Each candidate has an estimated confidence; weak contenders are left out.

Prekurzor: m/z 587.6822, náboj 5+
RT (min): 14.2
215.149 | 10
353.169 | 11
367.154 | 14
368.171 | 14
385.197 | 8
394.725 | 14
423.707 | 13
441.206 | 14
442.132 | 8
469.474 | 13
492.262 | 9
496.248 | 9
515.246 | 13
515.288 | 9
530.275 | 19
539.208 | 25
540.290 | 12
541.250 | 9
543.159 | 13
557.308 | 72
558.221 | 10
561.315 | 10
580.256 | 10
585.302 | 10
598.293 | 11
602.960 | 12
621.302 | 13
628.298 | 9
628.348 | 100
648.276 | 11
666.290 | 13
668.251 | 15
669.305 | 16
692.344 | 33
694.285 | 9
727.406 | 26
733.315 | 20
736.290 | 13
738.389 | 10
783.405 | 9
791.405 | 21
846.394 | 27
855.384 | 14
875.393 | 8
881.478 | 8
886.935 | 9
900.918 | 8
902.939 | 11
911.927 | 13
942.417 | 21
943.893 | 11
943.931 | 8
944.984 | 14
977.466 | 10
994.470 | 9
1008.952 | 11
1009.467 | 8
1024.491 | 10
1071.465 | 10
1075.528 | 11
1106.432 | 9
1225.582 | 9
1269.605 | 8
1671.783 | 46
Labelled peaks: 621.30 [y(5)], 692.34 [y(6)], 791.41 [y(7)], 441.21 [b(3)], 733.32 [b(5)], 367.15 [b(5)(2+)], 846.39 [b(6)], 423.71 [b(6)(2+)], 1671.78 [b(13)], 943.93 [b(15)(2+)], 557.31 [y(5)-CH4SO], 515.25 [internal-FMVH]
Likeliest peptide: M[+15.9949]RHYEIVFMVHPDQSEQVAGM[+15.9949]IER (0.90)
Monoisotopic mass: 2933.3623 Da
Order taken from the database: M1-H3, Y4-E5, V7-D13, Q14-S15, E16-Q17, G20-R24

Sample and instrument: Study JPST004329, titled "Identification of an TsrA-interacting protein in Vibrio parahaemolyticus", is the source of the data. The sample: organism: Vibrio parahaemolyticus; strain: RIMD2210633. Peptides were produced with trypsin as the protease.